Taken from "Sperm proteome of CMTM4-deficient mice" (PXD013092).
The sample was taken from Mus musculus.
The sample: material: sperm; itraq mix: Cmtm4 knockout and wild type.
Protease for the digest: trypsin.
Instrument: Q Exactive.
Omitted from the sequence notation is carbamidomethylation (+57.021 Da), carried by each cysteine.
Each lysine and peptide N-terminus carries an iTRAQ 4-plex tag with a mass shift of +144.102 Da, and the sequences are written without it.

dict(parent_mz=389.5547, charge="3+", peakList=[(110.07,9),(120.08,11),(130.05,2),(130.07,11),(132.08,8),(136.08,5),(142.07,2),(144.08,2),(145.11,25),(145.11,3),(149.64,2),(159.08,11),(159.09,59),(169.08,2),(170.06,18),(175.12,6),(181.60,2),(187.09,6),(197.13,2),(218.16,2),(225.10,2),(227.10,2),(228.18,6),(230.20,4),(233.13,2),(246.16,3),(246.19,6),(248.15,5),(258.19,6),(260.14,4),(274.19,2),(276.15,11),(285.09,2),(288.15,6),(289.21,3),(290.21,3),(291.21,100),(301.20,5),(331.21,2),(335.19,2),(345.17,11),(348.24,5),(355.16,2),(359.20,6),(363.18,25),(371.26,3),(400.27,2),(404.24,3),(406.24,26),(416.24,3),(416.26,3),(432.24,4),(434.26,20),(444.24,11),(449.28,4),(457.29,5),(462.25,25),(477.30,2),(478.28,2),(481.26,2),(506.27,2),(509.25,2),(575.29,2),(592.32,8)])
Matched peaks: [(291.21, "y1"), (406.24, "y2"), (592.32, "y3"), (276.15, "b1"), (363.18, "b2"), (462.25, "b3"), (274.19, "y1-NH3"), (575.29, "y3-NH3"), (288.15, "y3-NH3++"), (345.17, "b2-H2O"), (444.24, "b3-H2O"), (248.15, "a1"), (335.19, "a2"), (434.26, "a3"), (159.09, "imm W"), (145.11, "tag ion")]
Ranking:
#1 MSVIWDK, probability 99%
PTMs: only the fixed ones; Calculated mass: 1165.6409 Da; Precursor error: +1.2 ppm; Bonds covered: 6 of 6; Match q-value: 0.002; Measured neutral mass: 1165.642 Da